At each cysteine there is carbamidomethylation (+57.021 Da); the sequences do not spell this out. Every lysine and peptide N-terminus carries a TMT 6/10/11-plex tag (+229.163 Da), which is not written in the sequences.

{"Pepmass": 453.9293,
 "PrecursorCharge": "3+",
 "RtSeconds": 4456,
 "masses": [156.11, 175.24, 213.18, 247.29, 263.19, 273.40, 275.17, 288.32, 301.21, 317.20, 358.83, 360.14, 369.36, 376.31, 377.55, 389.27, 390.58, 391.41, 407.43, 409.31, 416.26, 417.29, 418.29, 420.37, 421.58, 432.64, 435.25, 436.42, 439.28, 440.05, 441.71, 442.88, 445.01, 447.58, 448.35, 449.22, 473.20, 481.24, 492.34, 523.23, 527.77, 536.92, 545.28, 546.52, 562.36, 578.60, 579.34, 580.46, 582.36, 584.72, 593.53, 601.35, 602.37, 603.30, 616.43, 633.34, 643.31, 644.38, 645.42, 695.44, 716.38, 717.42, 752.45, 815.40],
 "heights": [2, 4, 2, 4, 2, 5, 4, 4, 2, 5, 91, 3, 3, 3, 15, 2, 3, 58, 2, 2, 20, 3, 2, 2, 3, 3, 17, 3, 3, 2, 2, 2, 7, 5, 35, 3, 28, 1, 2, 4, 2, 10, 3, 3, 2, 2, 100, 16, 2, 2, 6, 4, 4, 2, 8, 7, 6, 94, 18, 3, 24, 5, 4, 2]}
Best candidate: FAPVHYQLR
Conf.: very strong, 99%
PTMs: only the fixed ones
Calculated monoisotopic mass: 1358.7662 Da
Precursor error: -0.1 ppm
Matched intensity: 72%
Bond coverage: 6 of 8
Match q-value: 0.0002
Source protein: Transmembrane protein 230 (PAPYR_876, A0ABQ8UT19)
Position in protein: 54-62
Taxon: Paratrimastix pyriformis
Stretches of unproven order: F1-P3
Fragment annotation: 175.24 (y1) | 288.32 (y2) | 358.83 (y5^2) | 391.41 (b5^2) | 416.26 (y3) | 417.29 (y3 iso1) | 420.37 (a2) | 473.20 (b6^2) | 536.92 (b7^2) | 545.28 (b3) | 579.34 (y4) | 580.46 (y4 iso1) | 593.53 (b8^2) | 616.43 (a4) | 644.38 (b4) | 645.42 (b4 iso1) | 716.38 (y5) | 717.42 (y5 iso1)

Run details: The sample was prepared from Paratrimastix pyriformis. The sample: material: cells; tmt channels: differential centrifugation subcellular fractions (LOPIT). Proteins were subjected to digestion with trypsin. Acquisition details: instrument Orbitrap Fusion, fragmentation CID. MS2 resolution: low (0.5 m/z tolerance).